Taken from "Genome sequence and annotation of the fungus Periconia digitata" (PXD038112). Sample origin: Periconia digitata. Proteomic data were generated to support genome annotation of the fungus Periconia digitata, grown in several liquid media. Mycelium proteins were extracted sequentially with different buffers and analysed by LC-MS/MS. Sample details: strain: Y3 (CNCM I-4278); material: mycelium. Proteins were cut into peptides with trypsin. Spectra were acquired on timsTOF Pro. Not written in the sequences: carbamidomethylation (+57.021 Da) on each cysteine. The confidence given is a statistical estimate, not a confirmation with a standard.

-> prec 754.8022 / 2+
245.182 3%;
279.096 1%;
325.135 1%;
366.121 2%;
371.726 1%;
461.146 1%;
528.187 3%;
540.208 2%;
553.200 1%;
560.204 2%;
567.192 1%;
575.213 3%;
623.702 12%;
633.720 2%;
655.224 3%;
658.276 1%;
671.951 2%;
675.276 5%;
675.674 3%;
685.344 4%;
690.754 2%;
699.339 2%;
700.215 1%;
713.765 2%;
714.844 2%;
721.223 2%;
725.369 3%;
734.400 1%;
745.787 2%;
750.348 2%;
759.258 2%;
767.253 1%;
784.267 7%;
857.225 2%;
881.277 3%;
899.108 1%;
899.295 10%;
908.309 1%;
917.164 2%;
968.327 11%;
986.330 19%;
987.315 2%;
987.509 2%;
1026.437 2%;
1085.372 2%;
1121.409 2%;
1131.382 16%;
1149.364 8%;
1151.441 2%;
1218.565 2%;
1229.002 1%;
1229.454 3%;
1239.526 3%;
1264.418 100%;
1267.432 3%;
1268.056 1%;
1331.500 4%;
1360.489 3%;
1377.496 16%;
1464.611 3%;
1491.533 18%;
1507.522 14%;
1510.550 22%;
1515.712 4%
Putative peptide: HDASDEEDSYDIL
Probability correct: 99%
Modifications: none
Elemental formula: C62H89N15O29
Precursor mass error: -3.5 ppm
Cleavages seen: 6 of 12
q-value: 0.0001
Protein match: Folylpolyglutamate synthase (PDIGIT_LOCUS11821, A0A9W4XNS0)
Position in protein: 533-545
Residues the ladder does not order: H1-E6, Y10-D11
Assignments: [(245.182, "y2 +IL"), (655.224, "b6"), (784.267, "b7 +E"), (899.295, "b8 +D"), (986.330, "b9 +S"), (1264.418, "b11 +YD"), (1377.496, "b12 +I"), (881.277, "b8-H2O"), (968.327, "b9-H2O"), (1131.382, "b10-H2O"), (623.702, "b11-H2O^2+"), (745.787, "precursor-H2O^2+"), (279.096, "int. YD"), (461.146, "int. SDEE")]